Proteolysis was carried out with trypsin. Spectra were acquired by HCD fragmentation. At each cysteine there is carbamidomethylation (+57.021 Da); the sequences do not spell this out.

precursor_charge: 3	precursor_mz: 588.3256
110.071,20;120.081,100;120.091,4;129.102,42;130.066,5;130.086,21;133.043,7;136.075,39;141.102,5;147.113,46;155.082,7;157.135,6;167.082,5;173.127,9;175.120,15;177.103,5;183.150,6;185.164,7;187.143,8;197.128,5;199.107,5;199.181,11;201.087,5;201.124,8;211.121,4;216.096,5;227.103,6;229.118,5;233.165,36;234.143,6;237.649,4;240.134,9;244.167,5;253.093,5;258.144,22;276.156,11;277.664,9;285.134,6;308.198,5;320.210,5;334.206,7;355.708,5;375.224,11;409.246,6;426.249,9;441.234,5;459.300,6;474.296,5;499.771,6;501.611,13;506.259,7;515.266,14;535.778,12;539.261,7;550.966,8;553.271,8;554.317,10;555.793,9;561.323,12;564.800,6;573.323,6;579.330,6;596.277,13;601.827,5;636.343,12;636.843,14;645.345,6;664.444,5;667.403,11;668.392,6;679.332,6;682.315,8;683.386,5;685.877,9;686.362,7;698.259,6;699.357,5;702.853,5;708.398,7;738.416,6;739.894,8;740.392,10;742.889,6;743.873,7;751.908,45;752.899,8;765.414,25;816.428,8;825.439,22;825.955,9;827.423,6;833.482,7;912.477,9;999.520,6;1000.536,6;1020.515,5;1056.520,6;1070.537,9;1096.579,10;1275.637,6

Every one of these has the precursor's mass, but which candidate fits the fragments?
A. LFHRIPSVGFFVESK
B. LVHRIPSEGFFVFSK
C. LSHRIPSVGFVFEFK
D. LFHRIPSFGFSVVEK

D; LFHRIPSFGFSVVEK.

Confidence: 0.99
Labelled peaks: 120.081 (imm. F), 147.113 (y1+), 751.908 (y13++), 129.102 (y1-H2O+), 233.165 (a2+), 765.414 (y7+), 825.439 (y14++), 258.144 (y2-H2O+), 130.086 (y1-NH3+), 110.071 (imm. H), 636.843 (b11-H2O++ M+1), 501.611 (y13+++), 561.323 (y5+), 636.343 (b11-H2O++), 276.156 (y2+), 375.224 (y3+), 667.403 (b5+), 1096.579 (y10+), 554.317 (b4+), 685.877 (b12-H2O++), 912.477 (y8+), 426.249 (b7++), 277.664 (b4++), 201.124 (int VE-CO), 816.428 (y14-H2O++), 708.398 (y6+), 833.482 (b7-H2O+), 686.362 (b12-NH3++), 334.206 (b5++), 999.520 (y9+), 645.345 (b11++), 285.134 (int FH), 229.118 (int VE), 474.296 (y4+), 683.386 (y12++), 130.066 (y2-NH3++), 601.827 (b10++), 441.234 (int FHR), 237.649 (y4++)